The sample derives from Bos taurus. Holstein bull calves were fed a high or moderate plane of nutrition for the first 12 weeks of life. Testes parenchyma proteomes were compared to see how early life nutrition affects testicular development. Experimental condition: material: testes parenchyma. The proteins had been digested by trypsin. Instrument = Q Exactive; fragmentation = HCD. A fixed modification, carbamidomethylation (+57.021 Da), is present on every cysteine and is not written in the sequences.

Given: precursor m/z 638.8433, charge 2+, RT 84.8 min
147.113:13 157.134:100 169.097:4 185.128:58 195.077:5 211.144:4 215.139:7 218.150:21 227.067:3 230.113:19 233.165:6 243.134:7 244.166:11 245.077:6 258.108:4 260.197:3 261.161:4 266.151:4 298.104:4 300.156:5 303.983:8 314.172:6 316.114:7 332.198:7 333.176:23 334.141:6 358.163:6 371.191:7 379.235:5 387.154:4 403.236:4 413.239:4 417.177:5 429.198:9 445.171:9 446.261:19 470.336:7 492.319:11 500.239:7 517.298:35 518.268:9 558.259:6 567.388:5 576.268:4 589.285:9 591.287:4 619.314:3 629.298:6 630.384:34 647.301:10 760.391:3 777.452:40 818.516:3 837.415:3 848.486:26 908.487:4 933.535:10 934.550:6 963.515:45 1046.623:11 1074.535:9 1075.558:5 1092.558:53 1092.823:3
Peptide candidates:
* ALEDAFLAIDAK, secure, 99%
PTMs: none | Molecular formula: C58H93N13O19 | Explained intensity: 75% | Cleavages seen: 10 of 11 | Source protein: Protein phosphatase 1G (PPM1G, P79126) | Location: 93-104 | Taxon: Bos taurus | Residues whose order the peaks leave open: A1-L2
Peak identities: 147.113 is y1, 157.134 is a2, 185.128 is b2, 215.139 is internal LE-CO, 218.150 is y2, 227.067 is internal ED-H2O, 233.165 is internal FL-CO, 243.134 is internal LE, 245.077 is internal ED, 261.161 is internal FL, 298.104 is internal EDA-H2O, 300.156 is internal AID, 314.172 is b3, 316.114 is internal EDA, 332.198 is internal AFL, 333.176 is y3, 334.141 is internal DAF, 358.163 is internal LED, 371.191 is internal AIDA, 403.236 is internal AFLA, 413.239 is internal LAID, 429.198 is b4, 446.261 is y4, 500.239 is b5, 517.298 is y5, 629.298 is b6-H2O, 630.384 is y6, 647.301 is b6, 760.391 is b7, 777.452 is y7, 848.486 is y8, 963.515 is y9, 1092.558 is y10